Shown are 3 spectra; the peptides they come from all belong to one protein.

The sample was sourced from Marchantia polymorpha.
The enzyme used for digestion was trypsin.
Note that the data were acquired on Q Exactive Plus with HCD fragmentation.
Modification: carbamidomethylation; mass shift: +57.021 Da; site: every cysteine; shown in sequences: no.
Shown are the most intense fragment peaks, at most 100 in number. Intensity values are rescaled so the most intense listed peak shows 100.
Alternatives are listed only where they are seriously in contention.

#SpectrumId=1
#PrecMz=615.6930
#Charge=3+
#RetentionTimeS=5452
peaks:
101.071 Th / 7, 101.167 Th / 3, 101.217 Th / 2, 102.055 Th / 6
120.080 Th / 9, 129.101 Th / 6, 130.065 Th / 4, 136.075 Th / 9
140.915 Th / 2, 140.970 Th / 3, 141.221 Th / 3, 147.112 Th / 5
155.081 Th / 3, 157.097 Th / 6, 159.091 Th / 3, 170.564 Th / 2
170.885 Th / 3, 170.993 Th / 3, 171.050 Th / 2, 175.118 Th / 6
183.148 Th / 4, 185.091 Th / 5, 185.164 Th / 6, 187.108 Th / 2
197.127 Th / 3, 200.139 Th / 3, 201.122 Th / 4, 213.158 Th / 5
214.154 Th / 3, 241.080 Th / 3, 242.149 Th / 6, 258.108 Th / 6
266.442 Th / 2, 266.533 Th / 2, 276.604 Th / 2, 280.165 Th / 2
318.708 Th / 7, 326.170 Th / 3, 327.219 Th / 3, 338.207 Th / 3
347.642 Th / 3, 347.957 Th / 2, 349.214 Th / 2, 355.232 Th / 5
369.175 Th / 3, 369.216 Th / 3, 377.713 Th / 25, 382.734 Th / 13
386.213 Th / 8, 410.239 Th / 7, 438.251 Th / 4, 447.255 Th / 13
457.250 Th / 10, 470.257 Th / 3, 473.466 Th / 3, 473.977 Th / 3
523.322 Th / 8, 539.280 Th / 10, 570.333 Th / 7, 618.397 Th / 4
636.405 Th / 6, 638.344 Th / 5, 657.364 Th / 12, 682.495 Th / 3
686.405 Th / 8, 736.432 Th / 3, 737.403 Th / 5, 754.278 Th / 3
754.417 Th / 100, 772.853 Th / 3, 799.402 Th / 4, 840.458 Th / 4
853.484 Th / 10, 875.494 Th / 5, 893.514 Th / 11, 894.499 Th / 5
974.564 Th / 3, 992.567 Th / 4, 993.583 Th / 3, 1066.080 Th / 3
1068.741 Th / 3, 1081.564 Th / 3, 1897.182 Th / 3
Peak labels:
| m/z | ion |
|---|---|
| 175.118 | y1 |
| 386.213 | y3 |
| 457.250 | y4 |
| 570.333 | y5 |
| 657.364 | y6 |
| 754.417 | y7 |
| 377.713 | y7^2 |
| 853.484 | y8 |
| 242.149 | b2 |
| 355.232 | b3 |
| 523.322 | b5 |
| 636.405 | b6 |
| 893.514 | b8 |
| 992.567 | b9 |
| 338.207 | b3-NH3 |
| 618.397 | b6-H2O |
| 875.494 | b8-H2O |
| 974.564 | b9-H2O |
| 101.071 | a1 |
| 214.154 | a2 |
| 157.097 | int PS-CO |
| 185.091 | int PS |
| 197.127 | int VP |
| 201.122 | int SL |
| 258.108 | int QE |
| 410.239 | int PALQ |
| 470.257 | int LQEV |
| 539.280 | int PALQE |
| 638.344 | int PALQEV |
| 102.055 | imm. E |
First choice: QILPALQEVVPSLAPNR (confident)

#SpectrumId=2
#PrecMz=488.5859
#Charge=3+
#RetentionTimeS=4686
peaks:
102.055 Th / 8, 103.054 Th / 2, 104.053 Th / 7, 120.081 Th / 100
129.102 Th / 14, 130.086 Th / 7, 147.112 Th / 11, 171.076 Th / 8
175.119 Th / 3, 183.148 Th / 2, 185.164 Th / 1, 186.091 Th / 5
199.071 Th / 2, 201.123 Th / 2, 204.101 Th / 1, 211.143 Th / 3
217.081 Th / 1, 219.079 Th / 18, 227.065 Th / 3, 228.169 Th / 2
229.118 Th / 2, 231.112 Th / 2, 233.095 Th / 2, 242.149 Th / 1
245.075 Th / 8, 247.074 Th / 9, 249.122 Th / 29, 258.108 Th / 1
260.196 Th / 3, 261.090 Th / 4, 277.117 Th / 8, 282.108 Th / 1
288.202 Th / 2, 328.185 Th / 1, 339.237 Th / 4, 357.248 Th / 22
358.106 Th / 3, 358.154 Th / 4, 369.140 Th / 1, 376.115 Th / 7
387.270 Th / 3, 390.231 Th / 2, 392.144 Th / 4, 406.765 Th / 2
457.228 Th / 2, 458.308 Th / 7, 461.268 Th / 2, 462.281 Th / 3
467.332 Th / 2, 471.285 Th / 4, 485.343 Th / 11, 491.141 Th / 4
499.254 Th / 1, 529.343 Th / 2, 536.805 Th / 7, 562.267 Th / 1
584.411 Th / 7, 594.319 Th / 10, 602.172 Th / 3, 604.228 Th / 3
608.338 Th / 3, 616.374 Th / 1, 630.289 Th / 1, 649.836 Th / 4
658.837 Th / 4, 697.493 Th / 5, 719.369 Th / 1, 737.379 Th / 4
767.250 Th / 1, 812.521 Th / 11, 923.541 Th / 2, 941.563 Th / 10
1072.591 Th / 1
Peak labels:
| m/z | ion |
|---|---|
| 147.112 | y1 |
| 260.196 | y2 |
| 357.248 | y3 |
| 485.343 | y4 |
| 584.411 | y5 |
| 697.493 | y6 |
| 812.521 | y7 |
| 406.765 | y7^2 |
| 941.563 | y8 |
| 471.285 | y8^2 |
| 536.805 | y9^2 |
| 594.319 | y10^2 |
| 658.837 | y11^2 |
| 277.117 | b2 |
| 392.144 | b3 |
| 767.250 | b6 |
| 129.102 | y1-H2O |
| 130.086 | y1-NH3 |
| 339.237 | y3-H2O |
| 467.332 | y4-H2O |
| 462.281 | y8-H2O^2 |
| 649.836 | y11-H2O^2 |
| 249.122 | a2 |
| 183.148 | int PL-CO |
| 201.123 | int DL-CO |
| 211.143 | int PL |
| 217.081 | int ED-CO |
| 219.079 | int DM-CO |
| 227.065 | int ED-H2O |
| 228.169 | int VK |
| 229.118 | int DL |
| 233.095 | int ME-CO |
| 245.075 | int ED |
| 247.074 | int DM |
| 261.090 | int ME |
| 328.185 | int DLV |
| 358.106 | int EDM-H2O |
| 376.115 | int EDM |
| 457.228 | int EDLV |
| 491.141 | int DMED |
| 102.055 | imm. E |
| 104.053 | imm. M |
| 120.081 | imm. F |
First choice: FEDMEDLVKPLK (confident)
Apparently also in the isolation window: IQAGEMVEFASGVK (3+, m/z 489.25): b2 242.149, y4 390.231, y5 461.268, y6 608.338, b6 630.289, y7 737.379

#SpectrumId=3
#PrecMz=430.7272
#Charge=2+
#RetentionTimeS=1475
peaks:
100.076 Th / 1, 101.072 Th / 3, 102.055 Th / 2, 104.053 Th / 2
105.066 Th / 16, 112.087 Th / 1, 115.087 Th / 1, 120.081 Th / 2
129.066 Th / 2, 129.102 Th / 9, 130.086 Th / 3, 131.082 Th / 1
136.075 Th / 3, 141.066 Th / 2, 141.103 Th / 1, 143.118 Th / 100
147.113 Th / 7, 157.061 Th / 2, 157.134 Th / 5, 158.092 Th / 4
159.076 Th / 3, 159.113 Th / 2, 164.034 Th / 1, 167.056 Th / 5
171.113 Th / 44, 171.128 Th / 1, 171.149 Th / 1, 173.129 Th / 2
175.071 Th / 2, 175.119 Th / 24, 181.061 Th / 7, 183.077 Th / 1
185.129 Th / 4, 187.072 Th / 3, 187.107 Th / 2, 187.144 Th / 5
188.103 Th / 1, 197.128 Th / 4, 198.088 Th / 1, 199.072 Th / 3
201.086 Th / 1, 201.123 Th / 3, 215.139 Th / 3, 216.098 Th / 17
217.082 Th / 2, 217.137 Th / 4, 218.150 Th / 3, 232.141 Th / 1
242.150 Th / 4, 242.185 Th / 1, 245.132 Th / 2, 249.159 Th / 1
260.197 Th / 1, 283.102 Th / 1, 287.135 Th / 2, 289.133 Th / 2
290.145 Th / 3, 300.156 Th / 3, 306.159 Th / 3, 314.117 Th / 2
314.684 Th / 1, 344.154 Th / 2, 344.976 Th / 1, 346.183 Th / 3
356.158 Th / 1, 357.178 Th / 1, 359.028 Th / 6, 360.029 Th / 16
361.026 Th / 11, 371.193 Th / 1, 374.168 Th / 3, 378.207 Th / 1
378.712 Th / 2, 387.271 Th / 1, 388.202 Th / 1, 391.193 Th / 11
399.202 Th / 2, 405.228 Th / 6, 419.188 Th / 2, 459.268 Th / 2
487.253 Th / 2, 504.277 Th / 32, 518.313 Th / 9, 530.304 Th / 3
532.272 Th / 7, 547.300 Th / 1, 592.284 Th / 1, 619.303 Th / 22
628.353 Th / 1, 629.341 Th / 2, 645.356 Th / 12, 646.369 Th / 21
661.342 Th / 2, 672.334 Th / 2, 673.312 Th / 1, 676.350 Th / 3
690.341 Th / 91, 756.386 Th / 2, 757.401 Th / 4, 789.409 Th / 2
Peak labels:
| m/z | ion |
|---|---|
| 175.119 | y1 |
| 391.193 | y3 |
| 504.277 | y4 |
| 619.303 | y5 |
| 690.341 | y6 |
| 789.409 | y7 |
| 171.113 | b2 |
| 242.150 | b3 |
| 357.178 | b4 |
| 158.092 | y1-NH3 |
| 287.135 | y2-NH3 |
| 374.168 | y3-NH3 |
| 487.253 | y4-NH3 |
| 672.334 | y6-H2O |
| 673.312 | y6-NH3 |
| 143.118 | a2 |
| 159.076 | int AD-CO |
| 173.129 | int IS-CO |
| 187.072 | int AD |
| 199.072 | int SE-H2O |
| 201.123 | int IS |
| 217.082 | int SE |
| 300.156 | int ADI |
| 102.055 | imm. E |
| 112.087 | imm. R-NH3 |
First choice: AVADISER (confident)
Apparently also in the isolation window: SQQIVMR (2+, m/z 431.23): b2 216.098, y2 306.159, b3 344.154, y3 405.228, y4 518.313, y5 646.369

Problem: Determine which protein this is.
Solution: ATP-dependent (S)-NAD(P)H-hydrate dehydratase (AXG93_3296s1040, A0A176WLT7).

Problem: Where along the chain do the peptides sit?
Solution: FEDMEDLVKPLK (161-172), QILPALQEVVPSLAPNR (173-189), AVADISER (436-443).

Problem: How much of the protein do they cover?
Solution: The peptides include 37 of the 616 residues of the protein (6%).